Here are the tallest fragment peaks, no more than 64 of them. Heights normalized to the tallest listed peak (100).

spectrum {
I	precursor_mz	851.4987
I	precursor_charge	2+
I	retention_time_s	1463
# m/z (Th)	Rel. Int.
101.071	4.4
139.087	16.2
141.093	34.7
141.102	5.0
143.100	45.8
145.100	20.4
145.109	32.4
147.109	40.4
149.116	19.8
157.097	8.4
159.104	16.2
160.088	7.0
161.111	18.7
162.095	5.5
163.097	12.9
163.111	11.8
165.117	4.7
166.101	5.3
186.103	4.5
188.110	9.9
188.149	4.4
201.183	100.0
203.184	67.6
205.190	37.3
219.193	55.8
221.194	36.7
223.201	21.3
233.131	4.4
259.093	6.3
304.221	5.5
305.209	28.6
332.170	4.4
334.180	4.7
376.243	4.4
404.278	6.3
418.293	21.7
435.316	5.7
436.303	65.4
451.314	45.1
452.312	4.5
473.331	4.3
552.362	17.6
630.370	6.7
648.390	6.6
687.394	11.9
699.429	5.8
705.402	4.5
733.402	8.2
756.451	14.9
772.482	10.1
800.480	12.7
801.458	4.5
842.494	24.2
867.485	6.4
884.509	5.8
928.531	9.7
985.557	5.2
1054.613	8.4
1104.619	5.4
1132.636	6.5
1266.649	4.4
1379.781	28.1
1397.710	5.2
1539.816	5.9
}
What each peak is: immonium Q = 101.07, intact tag = 305.21, b1+ = 418.29, y1+ = 451.31, y2+ = 552.36, b3-H2O+ = 630.37, b4-H2O+ = 687.39, y3+ = 699.43, b4+ = 705.40, y4+ = 756.45, b5-H2O+ = 800.48, prec-H2O++ = 842.49, y5-NH3+ = 867.49, y5+ = 884.51, b6-H2O+ = 928.53, b7-H2O+ = 985.56, y7+ = 1054.61
What it could be:
1) [+304.2054]-LTEGIQGFTK[+304.2054] | 0.99
Molecular formula: C63[13C]14H128N18[15N]2O22
Monoisotopic mass: 1700.9922 Da
Explained intensity: 22%
Protein: Transaldolase (tal, B0JSK1)
Position in protein: 300-309
Taxon: Microcystis aeruginosa

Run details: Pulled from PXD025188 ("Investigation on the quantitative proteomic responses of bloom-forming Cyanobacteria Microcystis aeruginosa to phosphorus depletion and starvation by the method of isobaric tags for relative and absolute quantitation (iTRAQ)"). The biological source of the sample is Microcystis aeruginosa. Experimental condition: strain: FACHB-905; material: cells; medium: BG-11 with varied phosphorus; time: 7 days; mixed conditions: phosphorus 5.4 mg/L (2 replicates), 0.054 mg/L (3 replicates), 0 mg/L (3 replicates); fraction: SCX fraction 6. Protein cleavage by trypsin. Spectra were acquired by HCD fragmentation; the instrument was Q Exactive HF.